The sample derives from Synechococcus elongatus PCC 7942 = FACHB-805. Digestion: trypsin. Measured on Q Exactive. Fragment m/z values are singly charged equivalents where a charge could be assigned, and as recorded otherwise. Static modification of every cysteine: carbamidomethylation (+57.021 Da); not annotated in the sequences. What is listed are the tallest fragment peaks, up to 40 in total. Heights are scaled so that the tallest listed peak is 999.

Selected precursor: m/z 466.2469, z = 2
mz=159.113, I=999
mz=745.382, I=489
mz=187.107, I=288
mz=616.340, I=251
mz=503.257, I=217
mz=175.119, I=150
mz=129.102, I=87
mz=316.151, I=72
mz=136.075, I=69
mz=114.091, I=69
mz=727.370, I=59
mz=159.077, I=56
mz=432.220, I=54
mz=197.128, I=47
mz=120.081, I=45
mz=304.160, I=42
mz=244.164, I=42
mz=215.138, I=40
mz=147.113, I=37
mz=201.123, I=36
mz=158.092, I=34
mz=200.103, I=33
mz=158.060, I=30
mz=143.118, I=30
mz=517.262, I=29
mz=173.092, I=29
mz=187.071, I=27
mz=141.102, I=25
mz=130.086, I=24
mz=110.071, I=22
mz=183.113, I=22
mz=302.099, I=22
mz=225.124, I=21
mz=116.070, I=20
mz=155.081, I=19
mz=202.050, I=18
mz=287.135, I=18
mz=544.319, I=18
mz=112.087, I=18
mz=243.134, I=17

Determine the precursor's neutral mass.
Neutral mass: 930.479 Da; formula: (m/z − 1.00728) × 2.

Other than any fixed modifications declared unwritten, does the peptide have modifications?
The answer is no.

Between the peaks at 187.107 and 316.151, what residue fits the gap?
Observed 129.044, residue mass 129.043, matched to glutamate (E).

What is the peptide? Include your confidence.
SVELAQER [almost certain, 99%]

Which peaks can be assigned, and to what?
ion	m/z
a_2	159.113
y_6	745.382
b_2	187.107
y_5	616.340
y_4	503.257
y_1	175.119
b_3	316.151
y_6-H2O	727.370
y_3	432.220
y_2	304.160
int EL-CO	215.138
y_1-NH3	158.092
int AQ	200.103
int EL-H2O	225.124
y_2-NH3	287.135
Imm-R-NH3	112.087
int EL	243.134